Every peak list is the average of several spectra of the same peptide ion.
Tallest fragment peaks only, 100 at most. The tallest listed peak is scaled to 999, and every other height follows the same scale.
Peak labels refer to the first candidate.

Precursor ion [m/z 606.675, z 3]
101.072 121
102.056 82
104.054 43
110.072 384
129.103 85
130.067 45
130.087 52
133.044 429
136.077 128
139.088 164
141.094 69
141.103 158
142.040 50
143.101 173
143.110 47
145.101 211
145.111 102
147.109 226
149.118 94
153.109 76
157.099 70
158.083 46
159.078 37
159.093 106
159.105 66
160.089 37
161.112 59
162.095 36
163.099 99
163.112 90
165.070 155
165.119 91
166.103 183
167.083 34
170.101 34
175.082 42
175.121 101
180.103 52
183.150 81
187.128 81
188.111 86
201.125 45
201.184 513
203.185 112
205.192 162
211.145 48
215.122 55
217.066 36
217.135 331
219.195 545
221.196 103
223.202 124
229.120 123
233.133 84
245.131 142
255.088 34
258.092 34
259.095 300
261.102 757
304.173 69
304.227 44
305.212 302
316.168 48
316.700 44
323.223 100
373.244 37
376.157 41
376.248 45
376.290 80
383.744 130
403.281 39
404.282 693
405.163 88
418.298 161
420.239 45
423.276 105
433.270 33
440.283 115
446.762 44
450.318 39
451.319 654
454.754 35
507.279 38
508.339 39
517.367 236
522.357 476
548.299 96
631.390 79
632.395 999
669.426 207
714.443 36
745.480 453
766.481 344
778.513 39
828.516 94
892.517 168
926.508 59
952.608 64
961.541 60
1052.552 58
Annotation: 104.05 (immonium M), 133.04 (immonium C(cam)), 305.21 (cleaved tag), 316.17 (internal PFA), 376.16 (internal DLM(+15.99)), 376.29 (a1), 383.74 (y4++), 404.28 (b1), 405.16 (internal C(+57.02)PF), 451.32 (y1), 517.37 (b2), 522.36 (y2), 632.40 (b3), 669.43 (y3), 745.48 (b4), 766.48 (y4), 828.52 (b5-CH4SO), 892.52 (b5), 926.51 (y5), 1052.55 (b6)
Top candidate: (+304.21)-VIDLM(+15.99)C(+57.02)PFAK(+304.21)
Est. probability: 99%
Modified residues: an iTRAQ 8-plex tag on the N-terminus, oxidation on M5, carbamidomethylation on C6 and an iTRAQ 8-plex tag on K10 | Calculated monoisotopic mass: 1817.0041 Da | Explained intensity: 39% | Bond coverage: 9 of 9 | From protein: ATP synthase subunit beta (atpD, P0ABB4) | Position in protein: 133-142 | Organism: Escherichia coli | Residues the ladder does not order: none

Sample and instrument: Sample from Escherichia coli. These are HCD spectra.